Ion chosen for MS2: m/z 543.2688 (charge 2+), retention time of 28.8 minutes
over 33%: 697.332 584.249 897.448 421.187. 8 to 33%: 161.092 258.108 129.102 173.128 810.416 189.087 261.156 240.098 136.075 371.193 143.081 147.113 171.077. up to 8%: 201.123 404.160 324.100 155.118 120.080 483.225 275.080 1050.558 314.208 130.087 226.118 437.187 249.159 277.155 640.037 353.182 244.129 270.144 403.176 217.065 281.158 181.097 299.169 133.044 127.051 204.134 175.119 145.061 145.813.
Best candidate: TSSILYC(cam)NK
Chance of being right: 99%
Modifications: carbamidomethylation on C7
Intensity explained: 88%
Bond coverage: 7 of 8
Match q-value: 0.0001
Protein's organism: Plasmodium falciparum
Measured neutral mass: 1084.523 Da
Assignments: 129.102 (y1-H2O), 130.087 (y1-NH3), 133.044 (Imm-C(cam)), 136.075 (Imm-Y), 147.113 (y1), 161.092 (a2), 171.077 (b2-H2O), 173.128 (int SI-CO), 189.087 (b2), 201.123 (int SI), 244.129 (y2-NH3), 249.159 (int LY-CO), 258.108 (b3-H2O), 261.156 (y2), 275.080 (int C(cam)N), 277.155 (int LY), 314.208 (int SIL), 324.100 (int YC(cam)), 371.193 (b4-H2O), 403.176 (y3-H2O), 404.160 (y3-NH3), 421.187 (y3), 437.187 (int LYC(cam)), 584.249 (y4), 697.332 (y5), 810.416 (y6), 897.448 (y7)

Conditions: This sample is of Plasmodium falciparum 3D7 origin. Experimental condition: strain: 3D7; material: schizont-stage parasites (saponin-lysed infected erythrocytes); treatment: vehicle (DMSO); time: 11 hours labelling, 34 to 45 hours post-invasion; medium: RPMI 1640 with Albumax II; extract: YnMyr-labelled proteins, neutravidin enriched. The protein sample was treated with trypsin for digestion. The spectra were recorded on Q Exactive.